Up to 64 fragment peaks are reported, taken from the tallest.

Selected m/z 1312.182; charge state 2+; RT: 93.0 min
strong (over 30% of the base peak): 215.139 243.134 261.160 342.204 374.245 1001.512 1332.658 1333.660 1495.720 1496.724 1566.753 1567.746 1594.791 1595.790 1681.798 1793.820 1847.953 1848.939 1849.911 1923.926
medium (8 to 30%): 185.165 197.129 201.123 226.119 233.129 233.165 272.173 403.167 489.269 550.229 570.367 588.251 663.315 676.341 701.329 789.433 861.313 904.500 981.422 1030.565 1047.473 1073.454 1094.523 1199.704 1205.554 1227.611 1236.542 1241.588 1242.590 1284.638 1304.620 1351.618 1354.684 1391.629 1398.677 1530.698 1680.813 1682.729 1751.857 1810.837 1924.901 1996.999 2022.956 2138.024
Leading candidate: IFLIDC[+71.0371]PGVVYPSEDSETDIVLK
Estimated confidence: 40%
Close rivals: none found
Measured neutral mass: 2622.349 Da
Fragment matches: 904.50 -> y8, 1332.66 -> y12, 1495.72 -> y13, 1594.79 -> y14, 261.16 -> b2, 374.25 -> b3, 1001.51 -> y9-H2O, 233.17 -> a2, 342.20 -> internal LID, 403.17 -> internal IDC[+71.0371], 489.27 -> internal FLID, 1333.66 -> y12 isotope, 1496.72 -> y13 isotope, 1595.79 -> y14 isotope

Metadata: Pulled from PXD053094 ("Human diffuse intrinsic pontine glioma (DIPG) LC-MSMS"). organism=Homo sapiens. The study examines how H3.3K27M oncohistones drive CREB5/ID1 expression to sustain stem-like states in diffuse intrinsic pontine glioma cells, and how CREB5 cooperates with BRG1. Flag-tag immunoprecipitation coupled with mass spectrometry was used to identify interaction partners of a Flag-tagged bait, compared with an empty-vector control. Conditions of this sample: material: anti-Flag immunoprecipitate from whole-cell lysate; extract: Flag affinity pull-down, SDS-PAGE gel bands. Digestion was done with trypsin. Instrument used: Q Exactive HF. Fragmentation used: HCD.